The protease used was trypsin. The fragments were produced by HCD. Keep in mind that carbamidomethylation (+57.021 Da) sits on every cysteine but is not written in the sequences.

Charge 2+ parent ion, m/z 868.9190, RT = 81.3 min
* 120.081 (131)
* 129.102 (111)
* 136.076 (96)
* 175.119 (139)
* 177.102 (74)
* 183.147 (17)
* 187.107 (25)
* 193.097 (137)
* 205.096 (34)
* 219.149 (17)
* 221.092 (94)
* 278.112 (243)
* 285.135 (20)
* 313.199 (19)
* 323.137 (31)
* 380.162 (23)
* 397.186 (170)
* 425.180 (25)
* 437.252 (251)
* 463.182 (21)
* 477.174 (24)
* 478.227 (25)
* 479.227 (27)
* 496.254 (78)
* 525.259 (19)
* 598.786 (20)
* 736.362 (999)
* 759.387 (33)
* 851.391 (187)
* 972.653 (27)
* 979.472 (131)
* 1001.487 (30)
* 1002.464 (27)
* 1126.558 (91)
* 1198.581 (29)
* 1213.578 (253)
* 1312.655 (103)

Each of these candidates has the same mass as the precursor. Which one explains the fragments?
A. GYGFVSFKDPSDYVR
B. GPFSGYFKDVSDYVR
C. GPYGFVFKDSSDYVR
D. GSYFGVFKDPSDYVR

A

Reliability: high
Fragment assignments: 175.119 (y1), 437.252 (y3), 736.362 (y6), 851.391 (y7), 979.472 (y8), 1126.558 (y9), 1213.578 (y10), 1312.655 (y11), 221.092 (b2), 278.112 (b3), 425.180 (b4), 1001.487 (b9), 598.786 (y10-NH3²⁺), 193.097 (a2), 397.186 (a4), 177.102 (GF-CO internal), 187.107 (VS internal), 205.096 (GF internal), 463.182 (PSDY internal), 478.227 (SFKD internal), 120.081 (imm F), 136.076 (imm Y)